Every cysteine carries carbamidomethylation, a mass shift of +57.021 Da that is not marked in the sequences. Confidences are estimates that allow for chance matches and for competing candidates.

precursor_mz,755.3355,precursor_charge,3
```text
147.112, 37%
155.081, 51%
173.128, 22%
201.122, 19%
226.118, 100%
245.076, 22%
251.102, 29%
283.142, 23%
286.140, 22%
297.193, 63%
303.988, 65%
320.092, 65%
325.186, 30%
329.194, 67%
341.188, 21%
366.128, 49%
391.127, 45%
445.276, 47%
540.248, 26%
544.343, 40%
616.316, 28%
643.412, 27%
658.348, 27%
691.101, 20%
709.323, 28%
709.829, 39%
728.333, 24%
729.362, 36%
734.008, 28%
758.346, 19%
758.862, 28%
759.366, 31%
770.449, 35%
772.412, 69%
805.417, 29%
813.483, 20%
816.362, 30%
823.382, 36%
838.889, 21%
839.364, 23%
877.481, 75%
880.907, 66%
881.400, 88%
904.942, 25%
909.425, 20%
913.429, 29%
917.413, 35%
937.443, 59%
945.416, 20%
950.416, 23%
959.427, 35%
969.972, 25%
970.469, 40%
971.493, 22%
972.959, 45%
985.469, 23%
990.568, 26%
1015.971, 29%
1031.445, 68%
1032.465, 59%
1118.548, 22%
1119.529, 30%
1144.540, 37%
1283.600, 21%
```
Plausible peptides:
- DGM(+15.99)ALDEVWDSSHFSLEPGR | probable, 90%
PTMs: oxidation on M3 | Elemental formula: C97H142N26O35S | Theoretical neutral mass: 2262.9852 Da | Error: -0.2 ppm | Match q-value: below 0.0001 | Protein match: Obscurin-like protein 1 (OBSL1, E1BNH9) | Protein positions: 164-183 | Organism: Bos taurus | Measured neutral mass: 2262.985 Da
Marked peaks: {"329.194": "y3", "880.907": "y15++", "320.092": "b3", "937.443": "y16++", "972.959": "y17++", "391.127": "b4", "709.829": "y12++ isotope", "823.382": "y14++", "759.366": "y13++ isotope", "805.417": "y7", "709.323": "y12++", "758.862": "y13++", "658.348": "y6"}
Likely also present: GPAVGIDLGTTYSCVGVFQHGK, 3+, precursor 755.04. Ions: y1 147.112, b2 155.081, b3 226.118, b4 325.186, y5 616.316, y7 772.412, y10 1118.548

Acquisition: Material from Bos taurus was analysed. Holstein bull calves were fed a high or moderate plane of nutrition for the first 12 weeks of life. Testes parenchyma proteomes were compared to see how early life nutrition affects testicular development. Conditions of this sample: material: testes parenchyma. Protease used: trypsin. Instrument = Q Exactive; fragmentation = HCD.